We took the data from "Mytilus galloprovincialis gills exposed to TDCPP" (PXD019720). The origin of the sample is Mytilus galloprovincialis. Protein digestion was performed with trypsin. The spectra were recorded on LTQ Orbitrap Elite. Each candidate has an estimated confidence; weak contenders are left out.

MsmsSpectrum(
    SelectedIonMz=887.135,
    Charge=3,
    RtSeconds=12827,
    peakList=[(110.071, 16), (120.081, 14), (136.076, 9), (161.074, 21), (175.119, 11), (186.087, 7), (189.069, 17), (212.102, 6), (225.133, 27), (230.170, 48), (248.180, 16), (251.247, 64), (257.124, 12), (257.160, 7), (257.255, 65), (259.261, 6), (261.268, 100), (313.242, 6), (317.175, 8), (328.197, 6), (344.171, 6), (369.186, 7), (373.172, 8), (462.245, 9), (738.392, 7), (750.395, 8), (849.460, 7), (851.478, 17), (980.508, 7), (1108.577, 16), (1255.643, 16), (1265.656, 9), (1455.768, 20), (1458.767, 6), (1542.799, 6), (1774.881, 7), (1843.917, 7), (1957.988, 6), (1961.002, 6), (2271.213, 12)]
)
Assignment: GMAGAGVLAGFDK(tmt)FQELYITWR (90%)
Theoretical neutral mass: 2658.3831 Da | Intensity explained: 32% | Bond coverage: 7 of 21 | Protein match: ADP/ATP translocase (MGAL_10B012675, A0A8B6GV47) | Protein positions: 277-298
Peaks accounted for:
cleaved tag	230.170
a2	161.074
b2	189.069
y6	851.478
y9	1255.643
y8	1108.577
immonium F	120.081
AGAG internal	257.124
y1	175.119
immonium Y	136.076
y3	462.245
GAG internal	186.087
y5	738.392
y2-NH3	344.171